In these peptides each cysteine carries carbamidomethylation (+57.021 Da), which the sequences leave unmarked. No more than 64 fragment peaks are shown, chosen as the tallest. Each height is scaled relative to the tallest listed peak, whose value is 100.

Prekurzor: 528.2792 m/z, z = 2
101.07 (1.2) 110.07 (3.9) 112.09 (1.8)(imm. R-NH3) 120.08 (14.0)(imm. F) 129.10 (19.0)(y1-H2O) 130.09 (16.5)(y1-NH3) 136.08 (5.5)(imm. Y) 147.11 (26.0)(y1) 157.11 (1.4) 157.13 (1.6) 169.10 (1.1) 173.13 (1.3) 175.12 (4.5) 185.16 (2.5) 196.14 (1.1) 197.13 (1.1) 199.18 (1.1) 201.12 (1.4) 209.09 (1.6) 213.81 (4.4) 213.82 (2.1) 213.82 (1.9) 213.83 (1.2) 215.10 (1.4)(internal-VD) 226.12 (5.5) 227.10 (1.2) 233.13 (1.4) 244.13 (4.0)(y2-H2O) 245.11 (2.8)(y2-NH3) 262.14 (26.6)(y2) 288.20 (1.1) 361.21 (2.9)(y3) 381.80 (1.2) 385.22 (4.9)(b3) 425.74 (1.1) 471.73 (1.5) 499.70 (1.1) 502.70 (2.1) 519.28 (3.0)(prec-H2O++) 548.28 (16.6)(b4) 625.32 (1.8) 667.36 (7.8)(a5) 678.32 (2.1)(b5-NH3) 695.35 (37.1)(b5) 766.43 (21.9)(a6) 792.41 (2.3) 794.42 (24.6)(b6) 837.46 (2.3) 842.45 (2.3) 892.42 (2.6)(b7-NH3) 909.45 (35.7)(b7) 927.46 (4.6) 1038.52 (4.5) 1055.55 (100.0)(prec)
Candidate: RVEYFVDK (secure)
Mods: none
Molecular formula: C49H74N12O14
Calculated mass: 1054.5447 Da
Share of listed intensity explained: 85%
Bond coverage: 5 of 7
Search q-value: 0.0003
Taxon: Homo sapiens
Precursor neutral mass: 1054.544 Da

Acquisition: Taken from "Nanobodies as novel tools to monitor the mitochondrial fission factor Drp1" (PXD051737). The sample was obtained from Homo sapiens. Sample details: strain: HEK293; material: cell lysate pull-down (bound fraction); extract: nanotrap immunoprecipitation. Digestion was done with trypsin. What were the spectra measured on? Q Exactive HF. Peaks come from MaxQuant's processed lists, in which most multiply charged fragments are given as 1+.